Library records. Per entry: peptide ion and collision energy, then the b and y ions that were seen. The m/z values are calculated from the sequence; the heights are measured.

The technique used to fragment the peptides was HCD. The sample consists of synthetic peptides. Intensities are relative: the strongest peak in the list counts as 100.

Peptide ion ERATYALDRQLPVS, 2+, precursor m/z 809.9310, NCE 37
205.118 13 y2
286.151 48 b2
302.171 75 y3
538.778 58 b9++
602.807 47 b10++
621.299 14 b5
659.349 22 b11++
692.336 30 b6
699.415 86 y6
745.410 76 y13++
757.410 25 b13++
805.420 34 b7
814.442 14 y7
920.447 100 b8
927.526 14 y8
998.563 26 y9
1076.548 10 b9
1161.626 23 y10
1262.674 14 y11
1333.711 39 y12

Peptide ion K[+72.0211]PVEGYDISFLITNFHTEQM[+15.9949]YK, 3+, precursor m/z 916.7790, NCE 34
147.113 38 y1
298.176 32 b2
310.176 15 y2
397.245 100 b3
457.212 7 y3
476.713 10 y7++
526.287 21 b4
550.247 12 y8++
583.309 6 b5
585.270 8 y4
657.793 9 y10++
714.313 13 y5
714.335 13 y11++
746.372 7 b6
768.403 12 b13++
815.360 26 y6
844.411 5 y13++
861.399 43 b7
887.927 6 y14++
944.469 6 y15++
952.419 30 y7
974.483 16 b8
1061.515 19 b9
1099.488 14 y8
1112.025 6 y18++
1208.583 20 b10
1213.531 17 y9
1314.578 49 y10
1321.667 11 b11
1427.662 29 y11
1540.746 10 y12
1774.847 8 y14

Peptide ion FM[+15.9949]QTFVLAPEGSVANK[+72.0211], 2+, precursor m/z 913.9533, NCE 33
295.111 37 b2
423.170 12 b3
524.217 6 b4
776.378 6 y7
873.431 100 y8
944.468 51 y9
1057.552 37 y10
1156.621 17 y11
1180.571 5 b10
1303.689 16 y12

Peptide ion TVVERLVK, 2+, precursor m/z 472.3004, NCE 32
147.113 10 y1
201.123 26 b2
246.181 3 y2
300.192 2 b3
372.242 11 y6++
421.777 9 y7++
515.366 5 y4
585.336 6 b5
644.409 18 y5
698.420 8 b6
743.477 100 y6
797.488 9 b7
842.546 5 y7

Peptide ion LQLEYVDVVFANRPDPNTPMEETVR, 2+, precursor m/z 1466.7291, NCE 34
175.119 18 y1
242.150 12 b2
274.187 2 y2
355.234 5 b3
375.235 6 y3
484.277 2 b4
504.278 7 y4
647.340 2 b5
861.413 6 y7
1036.515 15 y18++
1036.526 15 b18++
1173.557 100 y10
1225.094 3 y21++
1385.637 4 y12
1759.901 34 b15

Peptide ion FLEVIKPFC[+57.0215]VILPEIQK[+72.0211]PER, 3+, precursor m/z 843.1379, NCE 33
175.119 7 y1
261.160 12 b2
390.202 12 b3
401.214 13 y3
489.271 11 b4
534.788 18 y8++
591.330 3 y9++
601.330 6 y4
602.355 7 b5
729.389 12 y5
842.473 15 y6
971.516 10 y7
1068.568 100 y8
1181.652 16 y9
1294.737 5 y10

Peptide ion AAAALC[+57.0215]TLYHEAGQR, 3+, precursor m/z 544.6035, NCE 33
143.081 100 b2
175.119 46 y1
214.119 66 b3
285.156 12 b4
303.178 6 y2
349.172 18 y6++
360.199 30 y3
430.704 15 y7++
431.236 32 y4
487.246 10 y8++
536.766 6 b10++
537.770 27 y9++
560.279 37 y5
617.785 79 y10++
665.316 2 b13++
674.327 47 y11++
697.338 78 y6
709.846 36 y12++
745.364 22 y13++
772.402 2 b8
780.883 3 y14++
860.401 84 y7
973.485 37 y8
1072.524 8 b10
1074.533 48 y9
1234.563 28 y10
1347.647 3 y11